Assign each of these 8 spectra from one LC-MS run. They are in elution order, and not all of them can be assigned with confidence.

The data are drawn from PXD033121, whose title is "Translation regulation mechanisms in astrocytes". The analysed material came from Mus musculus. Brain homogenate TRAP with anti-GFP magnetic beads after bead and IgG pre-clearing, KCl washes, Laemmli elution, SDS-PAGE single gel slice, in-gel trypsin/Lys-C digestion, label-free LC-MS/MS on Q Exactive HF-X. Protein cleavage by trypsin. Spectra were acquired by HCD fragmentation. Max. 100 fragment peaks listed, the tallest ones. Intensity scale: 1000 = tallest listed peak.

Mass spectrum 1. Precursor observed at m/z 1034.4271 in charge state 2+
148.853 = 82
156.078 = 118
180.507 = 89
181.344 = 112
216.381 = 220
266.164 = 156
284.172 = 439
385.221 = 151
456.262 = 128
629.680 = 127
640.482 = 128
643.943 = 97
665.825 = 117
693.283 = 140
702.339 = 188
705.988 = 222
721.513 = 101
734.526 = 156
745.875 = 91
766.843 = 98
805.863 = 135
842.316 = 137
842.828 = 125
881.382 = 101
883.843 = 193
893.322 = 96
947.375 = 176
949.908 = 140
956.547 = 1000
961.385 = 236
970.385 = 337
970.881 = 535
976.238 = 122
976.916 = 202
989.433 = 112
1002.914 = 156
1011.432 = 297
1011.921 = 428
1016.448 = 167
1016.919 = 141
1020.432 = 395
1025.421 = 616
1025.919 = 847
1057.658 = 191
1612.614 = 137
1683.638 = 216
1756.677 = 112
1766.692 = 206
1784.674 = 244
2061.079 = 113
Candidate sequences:
1. DEYERHNS[+27.9949]YTC[+57.0215]EATHK 0.20
2. DEYERHNSYT[+27.9949]C[+57.0215]EATHK 0.15
The fragments leave the site open.
Observed mass: 2066.840 Da
Assignments for the leading candidate: 266.164 [y2-H2O], 284.172 [y2], 385.221 [y3], 456.262 [y4], 693.283 [b5], 842.316 [b13²⁺], 883.843 [b14-H2O²⁺], 961.385 [b15²⁺], 976.916 [y15²⁺], 1025.421 [p-H2O²⁺], 1025.919 [p-NH3²⁺], 1612.614 [b12], 1683.638 [b13], 1766.692 [b14-H2O], 1784.674 [b14]

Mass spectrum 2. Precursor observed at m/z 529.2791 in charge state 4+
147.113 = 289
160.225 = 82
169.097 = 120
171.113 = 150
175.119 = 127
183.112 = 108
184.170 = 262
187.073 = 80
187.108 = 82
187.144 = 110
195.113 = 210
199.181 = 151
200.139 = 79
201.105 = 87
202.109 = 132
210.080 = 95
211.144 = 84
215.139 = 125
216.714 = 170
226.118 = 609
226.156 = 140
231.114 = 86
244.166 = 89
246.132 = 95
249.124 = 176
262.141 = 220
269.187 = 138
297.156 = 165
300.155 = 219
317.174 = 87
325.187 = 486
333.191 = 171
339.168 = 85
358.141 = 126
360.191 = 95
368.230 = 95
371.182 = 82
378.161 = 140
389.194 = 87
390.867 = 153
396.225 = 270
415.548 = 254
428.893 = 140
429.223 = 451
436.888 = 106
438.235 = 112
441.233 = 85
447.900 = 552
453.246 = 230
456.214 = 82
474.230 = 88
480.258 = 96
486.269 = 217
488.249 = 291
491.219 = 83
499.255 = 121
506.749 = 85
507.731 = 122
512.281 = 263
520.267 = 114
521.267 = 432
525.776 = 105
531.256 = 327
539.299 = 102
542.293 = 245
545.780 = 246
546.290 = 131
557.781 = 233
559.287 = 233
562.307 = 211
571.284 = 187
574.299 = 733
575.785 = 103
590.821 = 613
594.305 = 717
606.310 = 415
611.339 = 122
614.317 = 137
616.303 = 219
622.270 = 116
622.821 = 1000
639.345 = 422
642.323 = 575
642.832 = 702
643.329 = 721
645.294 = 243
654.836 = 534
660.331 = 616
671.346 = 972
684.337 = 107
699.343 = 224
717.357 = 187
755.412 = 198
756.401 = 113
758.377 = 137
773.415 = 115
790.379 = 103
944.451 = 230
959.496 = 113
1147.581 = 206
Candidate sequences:
1. APQVYTIPPPKE[+57.0215]QM[+15.9949]AKDK 0.35
2. APQVYTIPPPKEQM[+15.9949]AK[+57.0215]DK 0.20
3. APQVYTIPPPK[+57.0215]EQM[+15.9949]AKDK 0.15
The fragments leave the site open.
Observed mass: 2113.087 Da
Assignments for the leading candidate: 147.113 [y1], 169.097 [b2], 187.108 [y3-NH3²⁺], 262.141 [y2], 297.156 [b3], 325.187 [int. PQV], 368.230 [a4], 396.225 [b4], 415.548 [y10³⁺], 447.900 [y11³⁺], 488.249 [int. PQVY], 542.293 [y9-CH4SO²⁺], 559.287 [b5], 574.299 [y9²⁺], 590.821 [y10-CH4SO²⁺], 622.821 [y10²⁺], 639.345 [y11-CH4SO²⁺], 642.323 [b6-H2O], 660.331 [b6], 671.346 [y11²⁺], 755.412 [b7-H2O], 756.401 [b7-NH3], 773.415 [b7], 1147.581 [y9]

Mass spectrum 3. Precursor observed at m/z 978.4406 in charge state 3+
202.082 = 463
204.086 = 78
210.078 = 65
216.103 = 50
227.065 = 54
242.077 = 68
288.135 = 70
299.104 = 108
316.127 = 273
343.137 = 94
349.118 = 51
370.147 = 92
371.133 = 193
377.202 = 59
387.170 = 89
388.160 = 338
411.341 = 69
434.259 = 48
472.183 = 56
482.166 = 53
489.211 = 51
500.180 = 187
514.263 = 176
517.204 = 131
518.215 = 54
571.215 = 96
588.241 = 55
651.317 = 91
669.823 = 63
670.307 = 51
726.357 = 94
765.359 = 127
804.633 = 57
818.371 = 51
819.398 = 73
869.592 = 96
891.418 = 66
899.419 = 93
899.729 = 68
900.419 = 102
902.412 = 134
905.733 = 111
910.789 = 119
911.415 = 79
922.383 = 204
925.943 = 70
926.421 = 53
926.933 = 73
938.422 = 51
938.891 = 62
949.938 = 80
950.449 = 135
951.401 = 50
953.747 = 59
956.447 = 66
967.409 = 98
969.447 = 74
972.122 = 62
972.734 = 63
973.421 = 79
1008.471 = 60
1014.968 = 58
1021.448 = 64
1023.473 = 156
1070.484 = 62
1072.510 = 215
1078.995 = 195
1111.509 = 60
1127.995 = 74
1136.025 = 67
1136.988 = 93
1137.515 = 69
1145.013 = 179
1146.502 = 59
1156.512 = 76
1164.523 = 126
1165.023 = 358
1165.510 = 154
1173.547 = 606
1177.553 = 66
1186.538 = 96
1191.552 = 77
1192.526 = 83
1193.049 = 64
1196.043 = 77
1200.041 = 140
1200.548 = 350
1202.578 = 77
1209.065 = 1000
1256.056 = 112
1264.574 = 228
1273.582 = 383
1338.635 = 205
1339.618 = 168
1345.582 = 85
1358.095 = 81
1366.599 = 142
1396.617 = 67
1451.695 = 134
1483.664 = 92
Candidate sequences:
1. SNWEAGNT[+27.9949]FTC[+57.0215]SVLHEGLHNHHTEK 0.85
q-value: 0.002
Observed mass: 2932.300 Da
Assignments: 202.082 [b2], 288.135 [int. WE-CO], 316.127 [int. WE], 349.118 [int. TC[+57.0215]S], 370.147 [b3-H2O], 371.133 [b3-NH3], 377.202 [y3], 388.160 [b3], 500.180 [b4-NH3], 514.263 [y4], 517.204 [b4], 571.215 [b5-NH3], 588.241 [b5], 651.317 [y5], 669.823 [y11²⁺], 726.357 [y12²⁺], 765.359 [y6], 819.398 [y14²⁺], 899.419 [y15²⁺], 902.412 [y7], 911.415 [y23³⁺], 922.383 [b16-H2O²⁺], 949.938 [y16²⁺], 951.401 [b17-NH3²⁺], 1014.968 [y17-NH3²⁺], 1023.473 [y17²⁺], 1072.510 [y9], 1078.995 [y18-H2O²⁺], 1136.025 [y19-H2O²⁺], 1145.013 [y19²⁺], 1164.523 [y20-H2O²⁺], 1165.023 [y20-NH3²⁺], 1173.547 [y20²⁺], 1200.041 [y21-H2O²⁺], 1200.548 [y21-NH3²⁺], 1209.065 [y21²⁺], 1264.574 [y22-H2O²⁺], 1273.582 [y22²⁺], 1338.635 [y11], 1358.095 [y23-NH3²⁺], 1366.599 [y23²⁺], 1451.695 [y12]

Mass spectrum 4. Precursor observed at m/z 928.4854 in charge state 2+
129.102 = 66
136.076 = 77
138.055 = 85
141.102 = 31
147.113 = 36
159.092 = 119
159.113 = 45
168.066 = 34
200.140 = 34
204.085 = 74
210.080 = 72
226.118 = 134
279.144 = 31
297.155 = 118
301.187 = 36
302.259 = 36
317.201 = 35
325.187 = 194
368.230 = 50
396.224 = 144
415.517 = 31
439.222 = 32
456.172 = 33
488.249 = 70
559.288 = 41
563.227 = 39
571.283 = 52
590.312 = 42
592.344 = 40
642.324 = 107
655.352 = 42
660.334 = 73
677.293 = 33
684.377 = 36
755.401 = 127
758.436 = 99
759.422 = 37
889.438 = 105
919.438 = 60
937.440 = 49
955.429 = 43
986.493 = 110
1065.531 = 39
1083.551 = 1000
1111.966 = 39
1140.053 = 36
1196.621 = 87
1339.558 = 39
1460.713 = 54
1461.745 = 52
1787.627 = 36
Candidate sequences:
1. APQVYTIPPPK[+42.0106]EQM[+15.9949]AK 0.85
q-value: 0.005
Observed mass: 1854.956 Da
Assignments: 129.102 [y1-H2O], 136.076 [Imm-Y], 141.102 [a2], 147.113 [y1], 200.140 [y2-H2O], 226.118 [int. PQ], 279.144 [b3-H2O], 297.155 [b3], 301.187 [y3-CH4SO], 325.187 [int. PQV], 368.230 [a4], 396.224 [b4], 488.249 [int. PQVY], 559.288 [b5], 590.312 [y10-NH3²⁺], 642.324 [b6-H2O], 660.334 [b6], 755.401 [b7-H2O], 889.438 [y7], 986.493 [y8], 1065.531 [y9-H2O], 1083.551 [y9], 1196.621 [y10]

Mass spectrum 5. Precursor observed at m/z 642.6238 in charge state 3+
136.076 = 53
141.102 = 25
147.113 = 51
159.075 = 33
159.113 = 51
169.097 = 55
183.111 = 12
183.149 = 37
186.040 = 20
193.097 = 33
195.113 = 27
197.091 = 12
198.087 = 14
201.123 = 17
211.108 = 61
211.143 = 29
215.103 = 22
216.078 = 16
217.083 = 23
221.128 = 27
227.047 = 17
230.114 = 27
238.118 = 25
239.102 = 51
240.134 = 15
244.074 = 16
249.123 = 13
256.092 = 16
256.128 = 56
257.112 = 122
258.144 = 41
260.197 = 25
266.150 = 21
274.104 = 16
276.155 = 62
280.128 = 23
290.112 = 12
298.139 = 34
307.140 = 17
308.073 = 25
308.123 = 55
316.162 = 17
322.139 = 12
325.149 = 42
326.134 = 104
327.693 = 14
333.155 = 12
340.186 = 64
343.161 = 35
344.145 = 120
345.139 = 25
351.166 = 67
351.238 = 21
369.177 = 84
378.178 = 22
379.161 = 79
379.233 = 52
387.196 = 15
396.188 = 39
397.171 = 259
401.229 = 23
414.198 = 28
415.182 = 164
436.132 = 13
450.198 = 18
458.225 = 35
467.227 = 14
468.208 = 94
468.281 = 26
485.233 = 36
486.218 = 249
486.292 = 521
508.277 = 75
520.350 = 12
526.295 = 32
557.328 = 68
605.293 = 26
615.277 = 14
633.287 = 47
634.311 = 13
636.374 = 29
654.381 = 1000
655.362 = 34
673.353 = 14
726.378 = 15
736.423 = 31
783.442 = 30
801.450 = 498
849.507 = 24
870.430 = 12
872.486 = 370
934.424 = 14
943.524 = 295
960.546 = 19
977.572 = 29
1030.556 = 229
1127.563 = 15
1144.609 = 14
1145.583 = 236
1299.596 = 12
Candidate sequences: unknown
Observed mass: 1924.850 Da

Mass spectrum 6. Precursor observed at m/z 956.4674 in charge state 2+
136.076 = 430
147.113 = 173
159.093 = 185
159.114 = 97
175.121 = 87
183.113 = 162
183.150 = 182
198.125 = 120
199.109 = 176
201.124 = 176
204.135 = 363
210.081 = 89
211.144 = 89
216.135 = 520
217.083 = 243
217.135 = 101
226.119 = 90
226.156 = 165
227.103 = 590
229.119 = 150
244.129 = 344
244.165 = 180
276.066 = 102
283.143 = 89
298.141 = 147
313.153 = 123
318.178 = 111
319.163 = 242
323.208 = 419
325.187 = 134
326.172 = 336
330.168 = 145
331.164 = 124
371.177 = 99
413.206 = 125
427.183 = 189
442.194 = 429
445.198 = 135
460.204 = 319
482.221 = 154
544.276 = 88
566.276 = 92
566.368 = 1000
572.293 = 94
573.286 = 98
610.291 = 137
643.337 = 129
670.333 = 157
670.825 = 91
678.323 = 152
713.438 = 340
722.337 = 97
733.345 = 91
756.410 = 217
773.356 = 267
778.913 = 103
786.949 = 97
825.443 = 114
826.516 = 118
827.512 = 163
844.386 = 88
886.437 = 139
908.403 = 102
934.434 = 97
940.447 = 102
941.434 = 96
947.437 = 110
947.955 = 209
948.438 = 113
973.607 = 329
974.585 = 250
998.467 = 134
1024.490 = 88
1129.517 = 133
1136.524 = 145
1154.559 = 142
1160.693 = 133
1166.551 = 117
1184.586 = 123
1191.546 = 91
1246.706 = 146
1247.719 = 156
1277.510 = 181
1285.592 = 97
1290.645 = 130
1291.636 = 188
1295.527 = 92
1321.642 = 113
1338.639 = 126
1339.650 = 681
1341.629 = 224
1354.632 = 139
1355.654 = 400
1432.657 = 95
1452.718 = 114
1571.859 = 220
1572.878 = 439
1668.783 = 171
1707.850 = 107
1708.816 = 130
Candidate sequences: unidentified
Observed mass: 1910.920 Da

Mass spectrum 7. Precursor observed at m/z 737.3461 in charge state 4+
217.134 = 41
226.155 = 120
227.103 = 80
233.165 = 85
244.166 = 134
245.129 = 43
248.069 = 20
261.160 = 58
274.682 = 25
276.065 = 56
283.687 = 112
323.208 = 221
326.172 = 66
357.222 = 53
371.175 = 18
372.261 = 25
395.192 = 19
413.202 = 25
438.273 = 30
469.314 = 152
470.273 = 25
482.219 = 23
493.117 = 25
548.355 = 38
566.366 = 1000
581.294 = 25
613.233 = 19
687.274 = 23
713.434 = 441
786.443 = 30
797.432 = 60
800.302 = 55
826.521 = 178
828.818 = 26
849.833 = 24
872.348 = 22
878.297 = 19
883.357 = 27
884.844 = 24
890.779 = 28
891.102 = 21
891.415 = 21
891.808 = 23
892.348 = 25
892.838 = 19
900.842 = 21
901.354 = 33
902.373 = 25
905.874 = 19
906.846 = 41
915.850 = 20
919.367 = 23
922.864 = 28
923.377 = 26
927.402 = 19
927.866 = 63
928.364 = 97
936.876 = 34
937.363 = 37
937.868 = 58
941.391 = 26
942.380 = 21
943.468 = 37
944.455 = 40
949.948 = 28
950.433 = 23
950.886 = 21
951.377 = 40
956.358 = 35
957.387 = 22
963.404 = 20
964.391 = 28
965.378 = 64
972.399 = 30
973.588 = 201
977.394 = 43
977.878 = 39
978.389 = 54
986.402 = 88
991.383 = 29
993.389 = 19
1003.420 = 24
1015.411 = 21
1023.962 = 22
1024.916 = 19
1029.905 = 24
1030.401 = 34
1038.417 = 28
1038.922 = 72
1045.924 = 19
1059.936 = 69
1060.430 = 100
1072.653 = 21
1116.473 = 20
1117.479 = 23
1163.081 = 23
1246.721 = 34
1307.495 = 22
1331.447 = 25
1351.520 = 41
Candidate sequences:
1. DC[+57.0215]GC[+57.0215]KPC[+57.0215]IC[+57.0215]TVPEVSSVFIFPPKPK with an aluminium ion in place of three protons (+23.958 Da); the site is not settled 0.90
Observed mass: 2945.355 Da
Assignments: 217.134 [int. FP-CO], 226.155 [y2-H2O], 233.165 [int. FI-CO], 244.166 [y2], 245.129 [int. FP], 248.069 [a2], 261.160 [int. FI], 276.065 [b2], 283.687 [y5²⁺], 323.208 [int. PPK], 357.222 [y6²⁺], 371.175 [int. PC[+57.0215]I], 372.261 [y3], 469.314 [y4], 493.117 [b4], 566.366 [y5], 713.434 [y6], 826.521 [y7], 878.297 [b7], 891.102 [y23³⁺], 937.868 [b16²⁺], 944.455 [y24³⁺], 973.588 [y8], 978.389 [b17-H2O²⁺], 991.383 [b8], 1072.653 [y9], 1117.479 [b19²⁺], 1246.721 [y11], 1351.520 [b11]

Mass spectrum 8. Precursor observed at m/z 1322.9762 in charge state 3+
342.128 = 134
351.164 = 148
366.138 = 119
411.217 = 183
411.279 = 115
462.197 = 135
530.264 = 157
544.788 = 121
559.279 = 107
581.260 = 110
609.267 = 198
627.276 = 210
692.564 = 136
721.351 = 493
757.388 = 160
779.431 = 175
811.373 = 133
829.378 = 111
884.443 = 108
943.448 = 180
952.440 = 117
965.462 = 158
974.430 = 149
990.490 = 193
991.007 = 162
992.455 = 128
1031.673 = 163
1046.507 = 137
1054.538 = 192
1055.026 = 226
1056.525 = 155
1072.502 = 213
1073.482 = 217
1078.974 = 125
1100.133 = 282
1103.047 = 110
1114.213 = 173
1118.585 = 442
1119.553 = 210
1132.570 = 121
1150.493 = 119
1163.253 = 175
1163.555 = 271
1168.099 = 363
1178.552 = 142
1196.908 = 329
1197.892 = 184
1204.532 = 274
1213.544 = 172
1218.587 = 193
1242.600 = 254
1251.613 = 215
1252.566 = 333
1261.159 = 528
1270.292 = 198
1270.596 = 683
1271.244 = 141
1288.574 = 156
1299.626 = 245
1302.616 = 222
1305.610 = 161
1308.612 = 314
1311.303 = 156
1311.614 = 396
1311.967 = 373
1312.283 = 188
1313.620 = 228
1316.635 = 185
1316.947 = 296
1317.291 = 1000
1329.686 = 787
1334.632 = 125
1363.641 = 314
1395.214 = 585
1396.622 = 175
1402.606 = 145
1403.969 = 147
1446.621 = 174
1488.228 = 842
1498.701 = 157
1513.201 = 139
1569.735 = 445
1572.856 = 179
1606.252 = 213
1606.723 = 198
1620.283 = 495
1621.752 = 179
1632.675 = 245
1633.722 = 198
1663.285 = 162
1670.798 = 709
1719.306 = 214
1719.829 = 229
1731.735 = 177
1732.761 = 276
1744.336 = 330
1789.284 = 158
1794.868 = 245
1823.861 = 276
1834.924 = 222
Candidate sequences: no peptide assigned
Observed mass: 3965.907 Da